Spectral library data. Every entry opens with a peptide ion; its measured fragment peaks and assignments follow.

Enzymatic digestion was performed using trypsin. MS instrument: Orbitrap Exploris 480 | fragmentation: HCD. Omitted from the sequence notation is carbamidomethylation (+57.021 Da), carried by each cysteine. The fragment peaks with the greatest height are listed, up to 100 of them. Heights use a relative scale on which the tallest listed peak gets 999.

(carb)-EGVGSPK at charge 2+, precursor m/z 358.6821
129.102	211	y1-H2O+
130.086	27	y1-NH3+
141.066	31	?
141.102	15	?
145.061	616	a1+
147.113	124	y1+
155.045	20	?
155.081	12	?
157.097	88	int GV
159.112	17	?
169.061	73	?
169.097	16	?
171.076	22	?
171.112	11	?
173.055	512	b1+
185.091	19	int SP
187.071	26	?
187.107	30	?
196.108	12	?
203.066	12	?
212.066	19	b2-H2O+
213.050	18	?
214.117	28	int GVG
224.102	31	int GSP-H2O
226.118	29	?
226.155	157	y2-H2O+
227.138	13	y2-NH3+
230.077	141	b2+
235.141	13	y5-H2O++
240.134	135	?
242.113	47	int GSP
244.148	59	y5++
244.165	999	y2+
252.134	136	?
256.129	30	?
256.165	11	?
266.113	95	?
268.129	62	?
270.144	105	?
273.155	16	?
283.140	44	?
284.124	93	?
295.177	16	?
296.161	14	?
301.150	56	a3+
301.187	11	?
312.119	16	?
313.186	13	y3-H2O+
319.168	23	?
325.150	17	?
331.197	154	y3+
341.181	13	int VGSP
352.198	36	?
366.175	11	?
370.208	434	y4-H2O+
380.191	15	?
388.218	654	y4+
394.171	20	?
398.202	14	?
412.183	10	?
469.275	23	y5-H2O+
487.287	123	y5+
491.260	12	?
509.272	26	?
526.297	124	y6-H2O+
544.308	717	y6+
554.294	16	?
699.332	16	?
Est. probability: 90%